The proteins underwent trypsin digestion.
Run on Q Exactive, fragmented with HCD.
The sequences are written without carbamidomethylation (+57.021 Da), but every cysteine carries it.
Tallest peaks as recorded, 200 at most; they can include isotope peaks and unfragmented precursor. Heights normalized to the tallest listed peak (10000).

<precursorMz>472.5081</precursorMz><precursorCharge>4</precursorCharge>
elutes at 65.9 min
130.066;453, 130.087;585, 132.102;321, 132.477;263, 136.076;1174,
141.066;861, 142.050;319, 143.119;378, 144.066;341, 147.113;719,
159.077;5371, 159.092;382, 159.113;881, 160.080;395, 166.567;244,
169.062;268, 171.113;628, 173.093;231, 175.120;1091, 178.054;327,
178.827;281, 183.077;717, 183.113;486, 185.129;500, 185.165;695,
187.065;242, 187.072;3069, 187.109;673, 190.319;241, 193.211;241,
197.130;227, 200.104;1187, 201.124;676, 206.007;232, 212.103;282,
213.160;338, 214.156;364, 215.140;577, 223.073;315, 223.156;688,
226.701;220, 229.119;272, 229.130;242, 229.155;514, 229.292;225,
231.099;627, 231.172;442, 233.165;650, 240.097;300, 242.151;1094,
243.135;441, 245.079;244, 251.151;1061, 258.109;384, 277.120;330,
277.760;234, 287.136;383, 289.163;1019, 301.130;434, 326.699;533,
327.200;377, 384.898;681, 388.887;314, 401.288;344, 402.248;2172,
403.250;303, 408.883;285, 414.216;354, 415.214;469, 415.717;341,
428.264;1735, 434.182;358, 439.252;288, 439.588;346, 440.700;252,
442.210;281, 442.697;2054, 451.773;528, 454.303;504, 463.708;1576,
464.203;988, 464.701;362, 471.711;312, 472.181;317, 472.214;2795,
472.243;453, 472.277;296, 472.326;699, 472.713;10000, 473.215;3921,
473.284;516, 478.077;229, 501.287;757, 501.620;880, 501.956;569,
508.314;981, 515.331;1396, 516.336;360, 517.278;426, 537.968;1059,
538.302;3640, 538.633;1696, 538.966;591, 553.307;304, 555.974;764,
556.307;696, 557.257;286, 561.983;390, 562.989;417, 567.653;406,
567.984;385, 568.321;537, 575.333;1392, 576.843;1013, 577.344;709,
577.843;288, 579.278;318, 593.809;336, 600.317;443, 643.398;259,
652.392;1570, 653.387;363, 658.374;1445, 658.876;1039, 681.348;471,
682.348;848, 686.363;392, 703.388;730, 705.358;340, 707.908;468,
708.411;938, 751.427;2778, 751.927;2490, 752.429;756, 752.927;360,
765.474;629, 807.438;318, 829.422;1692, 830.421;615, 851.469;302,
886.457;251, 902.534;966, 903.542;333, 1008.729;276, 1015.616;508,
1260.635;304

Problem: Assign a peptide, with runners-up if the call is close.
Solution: DAAQSVYHLHIHILGGR
Match probability: 0.99

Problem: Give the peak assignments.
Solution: 136.076 (immonium Y) | 159.077 (a2) | 160.080 (a2 isotope) | 169.062 (b2-H2O) | 175.120 (y1) | 187.072 (b2) | 240.097 (b3-H2O) | 258.109 (b3) | 287.136 (int(AQS)) | 289.163 (y3) | 326.699 (y6++) | 327.200 (y6++ isotope) | 384.898 (y10+++) | 402.248 (y4) | 403.250 (y4 isotope) | 414.216 (int(YHL)) | 439.252 (y11+++) | 439.588 (y11+++ isotope) | 451.773 (y8++) | 501.287 (y13+++) | 501.620 (y13+++ isotope) | 501.956 (y13+++ 2nd isotope) | 508.314 (y9++) | 515.331 (y5) | 516.336 (y5 isotope) | 567.653 (y15+++) | 567.984 (y15+++ isotope) | 568.321 (y15+++ 2nd isotope) | 576.843 (y10++) | 577.344 (y10++ isotope) | 577.843 (y10++ 2nd isotope) | 652.392 (y6) | 658.374 (y11++) | 658.876 (y11++ isotope) | 707.908 (y12++) | 751.427 (y13++) | 751.927 (y13++ isotope) | 752.429 (y13++ 2nd isotope) | 752.927 (y13++ 3rd isotope) | 765.474 (y7) | 902.534 (y8) | 903.542 (y8 isotope) | 1015.616 (y9)

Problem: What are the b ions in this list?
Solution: b2 and b3.